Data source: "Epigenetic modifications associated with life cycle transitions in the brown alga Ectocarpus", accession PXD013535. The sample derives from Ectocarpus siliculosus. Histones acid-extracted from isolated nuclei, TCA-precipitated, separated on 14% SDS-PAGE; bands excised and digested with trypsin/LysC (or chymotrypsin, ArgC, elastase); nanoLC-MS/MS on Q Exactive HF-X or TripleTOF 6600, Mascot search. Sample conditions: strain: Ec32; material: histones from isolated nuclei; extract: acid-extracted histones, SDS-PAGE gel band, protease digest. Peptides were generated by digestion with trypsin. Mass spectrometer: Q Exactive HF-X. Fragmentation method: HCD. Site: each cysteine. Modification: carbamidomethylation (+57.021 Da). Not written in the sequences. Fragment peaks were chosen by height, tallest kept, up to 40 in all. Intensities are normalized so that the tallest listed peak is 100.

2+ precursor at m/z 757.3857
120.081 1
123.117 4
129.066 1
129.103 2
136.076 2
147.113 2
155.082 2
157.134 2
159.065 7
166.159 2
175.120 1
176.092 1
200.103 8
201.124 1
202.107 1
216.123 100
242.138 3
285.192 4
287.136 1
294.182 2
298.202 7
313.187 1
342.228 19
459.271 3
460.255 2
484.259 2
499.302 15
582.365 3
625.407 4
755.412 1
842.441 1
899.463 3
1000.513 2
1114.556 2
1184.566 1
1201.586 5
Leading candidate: AGAISNTGSGTIW(kyn)FK (prob. 0.40)
Neutral mass: 1512.757 Da
Assigned peaks:
| m/z | ion |
|---|---|
| 147.11 | y1 |
| 294.18 | y2 |
| 484.26 | y3 |
| 755.41 | y6 |
| 842.44 | y7 |
| 899.46 | y8 |
| 1000.51 | y9 |
| 1114.56 | y10 |
| 1201.59 | y11 |
| 129.07 | b2 |
| 200.10 | b3 |
| 313.19 | b4 |
| 129.10 | y1-H2O |
| 1184.57 | y11-NH3 |
| 285.19 | a4 |
| 120.08 | imm(F) |